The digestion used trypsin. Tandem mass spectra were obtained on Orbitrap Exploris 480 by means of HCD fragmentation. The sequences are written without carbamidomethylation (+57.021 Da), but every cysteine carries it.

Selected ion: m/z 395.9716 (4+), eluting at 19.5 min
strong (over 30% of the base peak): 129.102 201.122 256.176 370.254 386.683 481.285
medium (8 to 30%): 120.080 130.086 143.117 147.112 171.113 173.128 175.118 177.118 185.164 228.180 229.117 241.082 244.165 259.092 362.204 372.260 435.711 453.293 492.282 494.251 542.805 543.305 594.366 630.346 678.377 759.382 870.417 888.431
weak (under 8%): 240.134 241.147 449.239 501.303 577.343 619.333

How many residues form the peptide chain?
Peptide length = 13 residues.

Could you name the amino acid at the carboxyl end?
That is lysine (K).

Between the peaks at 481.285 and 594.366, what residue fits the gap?
Observed difference: 113.081. Matching residue: leucine or isoleucine (L/I). Residue mass: 113.084.

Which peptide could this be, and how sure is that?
{"RVPQLVEEEEKPK": "99%"}

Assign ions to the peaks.
ion	m/z
b2-NH3(2+)	120.080
y1-H2O	129.102
y1-NH3	130.086
y1	147.112
b3(2+)	177.118
int(VE-CO)	201.122
a2	228.180
int(VE)	229.117
int(EE-H2O)	241.082
b4(2+)	241.147
y2	244.165
b2	256.176
int(EE)	259.092
y3	372.260
y7-H2O(2+)	435.711
a4	453.293
b4	481.285
y8(2+)	494.251
y4	501.303
b5-NH3	577.343
b5	594.366
y5	630.346
y6	759.382
y7-H2O	870.417
y7	888.431

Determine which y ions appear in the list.
y1, y2, y3, y4, y5, y6, y7 and y8.

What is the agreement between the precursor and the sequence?
Compared with the calculated m/z (395.9715), the error amounts to +0.2 ppm.

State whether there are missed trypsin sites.
The sequence shows 1: after R1.

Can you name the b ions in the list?
b2, b3, b4 and b5.